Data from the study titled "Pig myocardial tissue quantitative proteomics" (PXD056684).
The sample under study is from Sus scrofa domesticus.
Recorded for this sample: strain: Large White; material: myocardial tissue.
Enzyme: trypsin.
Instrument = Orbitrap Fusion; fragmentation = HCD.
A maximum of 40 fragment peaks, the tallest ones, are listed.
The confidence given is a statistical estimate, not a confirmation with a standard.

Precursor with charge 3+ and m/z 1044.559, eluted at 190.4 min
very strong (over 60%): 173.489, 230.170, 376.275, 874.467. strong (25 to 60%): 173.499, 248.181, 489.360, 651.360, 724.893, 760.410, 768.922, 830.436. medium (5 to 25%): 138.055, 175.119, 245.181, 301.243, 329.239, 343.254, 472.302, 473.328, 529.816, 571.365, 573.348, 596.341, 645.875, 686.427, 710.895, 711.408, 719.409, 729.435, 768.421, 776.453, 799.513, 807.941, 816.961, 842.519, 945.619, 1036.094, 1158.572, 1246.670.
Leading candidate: [TMT6plex]-VK[TMT6plex]FDDGAVFLAAC[Carbamidomethyl]SSGDTDEVLK[TMT6plex] (highly likely)
Modified residues: a TMT 6/10/11-plex tag on the N-terminus, a TMT 6/10/11-plex tag on K2, carbamidomethylation on C13 and a TMT 6/10/11-plex tag on K23 | Chemical formula: C130[13C]12H226N29[15N]3O44S | Theoretical neutral mass: 3130.6465 Da | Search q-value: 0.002 | Measured neutral mass: 3130.655 Da | Order not shown by the fragments: K2-A7, L10-V21
Identified fragments: 376.28 y1, 489.36 y2, 245.18 y2 2+, 329.24 b1, 596.34 b7 2+, 645.88 b8 2+, 719.41 b9 2+, 710.90 b9-NH3 2+, 301.24 a1, 230.17 intact tag